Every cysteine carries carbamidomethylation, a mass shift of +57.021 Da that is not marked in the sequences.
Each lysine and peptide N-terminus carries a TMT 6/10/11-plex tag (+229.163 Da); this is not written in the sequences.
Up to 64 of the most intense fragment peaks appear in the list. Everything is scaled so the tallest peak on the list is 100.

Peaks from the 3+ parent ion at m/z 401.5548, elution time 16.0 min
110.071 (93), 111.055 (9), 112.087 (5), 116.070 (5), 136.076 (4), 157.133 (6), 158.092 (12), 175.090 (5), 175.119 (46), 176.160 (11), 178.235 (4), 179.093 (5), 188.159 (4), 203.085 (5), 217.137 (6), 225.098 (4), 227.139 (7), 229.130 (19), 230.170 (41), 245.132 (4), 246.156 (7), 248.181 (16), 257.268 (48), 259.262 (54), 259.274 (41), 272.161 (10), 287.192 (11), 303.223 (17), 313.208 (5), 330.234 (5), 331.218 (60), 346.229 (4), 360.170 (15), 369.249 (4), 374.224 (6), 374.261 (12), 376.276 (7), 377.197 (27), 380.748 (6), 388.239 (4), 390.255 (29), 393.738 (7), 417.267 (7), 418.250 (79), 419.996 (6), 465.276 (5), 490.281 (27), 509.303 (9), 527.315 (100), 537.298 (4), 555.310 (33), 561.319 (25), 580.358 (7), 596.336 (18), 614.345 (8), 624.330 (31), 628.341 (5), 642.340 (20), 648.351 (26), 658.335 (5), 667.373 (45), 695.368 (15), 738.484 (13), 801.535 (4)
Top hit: TSHSAIMAR
Certainty: 99%
Modifications: only the fixed ones | Molecular formula: C47[13C]4H88N15[15N]O15S | Calculated mass: 1201.6440 Da | Error: -1.2 ppm | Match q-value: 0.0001 | Protein: Phosphoenolpyruvate-protein phosphotransferase (ptsI, P08838) | Precursor neutral mass: 1201.643 Da | Stretches of unproven order: none
Assigned peaks:
110.07 imm. H
112.09 imm. R-NH3
158.09 y1-NH3
175.09 internal-MA-CO
175.12 y1
203.09 internal-MA
217.14 internal-IM-CO
225.10 internal-SH
229.13 y2-NH3
230.17 tag ion
245.13 internal-IM
246.16 y2
272.16 internal-SAI
303.22 a1
331.22 b1
360.17 y3-NH3
377.20 y3
390.26 a2
418.25 b2
490.28 y4
527.32 a3
537.30 b3-H2O
555.31 b3
561.32 y5
614.35 a4
624.33 b4-H2O
642.34 b4
648.35 y6
695.37 b5-H2O

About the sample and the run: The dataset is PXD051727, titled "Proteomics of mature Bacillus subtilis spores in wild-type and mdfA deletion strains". Sample origin: Bacillus subtilis PY79. Conditions of this sample: strain: PY79; material: mature spores; extract: high pH reversed-phase peptide fraction; fraction: 5. Proteolysis: trypsin. These spectra were measured on Orbitrap Fusion.